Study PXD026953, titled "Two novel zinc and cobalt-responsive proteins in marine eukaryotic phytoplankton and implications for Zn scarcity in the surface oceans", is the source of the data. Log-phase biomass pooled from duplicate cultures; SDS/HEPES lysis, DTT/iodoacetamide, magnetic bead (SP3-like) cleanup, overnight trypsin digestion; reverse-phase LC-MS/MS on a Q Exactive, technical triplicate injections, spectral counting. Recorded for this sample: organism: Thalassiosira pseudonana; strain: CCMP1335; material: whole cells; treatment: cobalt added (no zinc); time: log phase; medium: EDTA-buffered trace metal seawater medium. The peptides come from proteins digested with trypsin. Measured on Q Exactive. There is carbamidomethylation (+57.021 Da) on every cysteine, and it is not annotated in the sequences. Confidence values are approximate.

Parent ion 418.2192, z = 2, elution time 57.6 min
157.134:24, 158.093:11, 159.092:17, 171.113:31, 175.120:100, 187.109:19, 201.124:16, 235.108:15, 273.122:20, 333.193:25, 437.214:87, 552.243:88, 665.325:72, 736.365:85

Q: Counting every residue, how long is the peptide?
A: Peptide length = 7 residues.

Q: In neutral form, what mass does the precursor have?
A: 834.424 Da, found by subtracting 1.00728 from the m/z and multiplying the difference by 2.

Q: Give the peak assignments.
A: 175.12 = y1+, 552.24 = y4+, 437.21 = y3+, 736.37 = y6+, 665.33 = y5+, 171.11 = b2+, 273.12 = y2-NH3+, 158.09 = y1-NH3+

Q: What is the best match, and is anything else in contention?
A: VAIDFDR
Confidence in the match: 99%
Other possibilities: none in contention

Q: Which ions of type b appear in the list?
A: b2.

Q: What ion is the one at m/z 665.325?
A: The signal at m/z 665.325 is annotated y5+: the last 5 residues (IDFDR), charge 1+.

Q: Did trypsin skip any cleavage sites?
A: It has none.

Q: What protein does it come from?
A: Uncharacterized protein (THAPSDRAFT_3308, B8BXF0, Thalassiosira pseudonana), residues 142 to 148.